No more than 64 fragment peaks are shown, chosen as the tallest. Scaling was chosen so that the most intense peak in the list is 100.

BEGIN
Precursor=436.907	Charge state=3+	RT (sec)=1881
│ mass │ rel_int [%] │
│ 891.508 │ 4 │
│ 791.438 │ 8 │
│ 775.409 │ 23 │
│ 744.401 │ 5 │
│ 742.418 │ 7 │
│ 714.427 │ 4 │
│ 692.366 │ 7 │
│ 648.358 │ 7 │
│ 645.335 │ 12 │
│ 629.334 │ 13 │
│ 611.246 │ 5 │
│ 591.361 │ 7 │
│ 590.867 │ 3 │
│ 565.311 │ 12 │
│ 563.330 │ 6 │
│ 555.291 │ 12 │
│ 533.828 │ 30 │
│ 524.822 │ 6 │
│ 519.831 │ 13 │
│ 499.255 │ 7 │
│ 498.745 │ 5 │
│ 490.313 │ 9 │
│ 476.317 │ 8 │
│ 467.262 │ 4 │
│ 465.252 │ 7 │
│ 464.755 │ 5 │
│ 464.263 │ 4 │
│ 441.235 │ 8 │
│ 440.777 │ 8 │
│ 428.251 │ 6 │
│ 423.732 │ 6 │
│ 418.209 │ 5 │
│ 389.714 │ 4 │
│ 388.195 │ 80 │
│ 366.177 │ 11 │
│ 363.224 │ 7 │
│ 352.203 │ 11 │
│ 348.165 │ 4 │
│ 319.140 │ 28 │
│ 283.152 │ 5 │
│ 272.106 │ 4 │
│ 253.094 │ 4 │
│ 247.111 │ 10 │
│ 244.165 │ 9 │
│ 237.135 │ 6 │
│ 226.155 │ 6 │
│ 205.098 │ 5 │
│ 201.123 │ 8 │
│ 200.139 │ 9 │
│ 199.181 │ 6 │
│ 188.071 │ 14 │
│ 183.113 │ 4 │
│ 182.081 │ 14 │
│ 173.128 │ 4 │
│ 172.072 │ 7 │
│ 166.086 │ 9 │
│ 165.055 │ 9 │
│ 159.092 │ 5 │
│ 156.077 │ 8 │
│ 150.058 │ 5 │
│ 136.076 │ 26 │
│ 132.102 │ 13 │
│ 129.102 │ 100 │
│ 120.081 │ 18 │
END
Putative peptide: AKLDHVNIVHY - very strong, 99%
Modifications: none
Formula: C60H93N17O16
Monoisotopic mass: 1307.6986 Da
Explained intensity: 24%
Bonds covered: 9 of 10
Protein match: Interferon-induced, double-stranded RNA-activated protein kinase (EIF2AK2, P19525)
Location: 313-323
Neutral mass: 1307.699 Da
Fragment annotation: immonium Y at 136.076 | y(1) at 182.081 | b(2)-NH3 at 183.113 | b(2) at 200.139 | y(2) at 319.140 | int LDH at 366.177 | b(7) 2+ at 389.714 | y(3) at 418.209 | b(4) at 428.251 | y(7) 2+ at 441.235 | int HVNI at 464.263 | y(8) 2+ at 498.745 | y(9) 2+ at 555.291 | b(5) at 565.311 | y(5) at 645.335 | y(6) at 744.401 | b(8) at 891.508

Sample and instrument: Organism(s): Homo sapiens. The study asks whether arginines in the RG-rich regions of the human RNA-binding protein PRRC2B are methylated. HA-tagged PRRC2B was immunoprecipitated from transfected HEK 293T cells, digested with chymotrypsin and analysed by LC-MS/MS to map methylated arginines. Protein digestion was performed with chymotrypsin. Peptides were fragmented with HCD and the spectra were recorded on Q Exactive.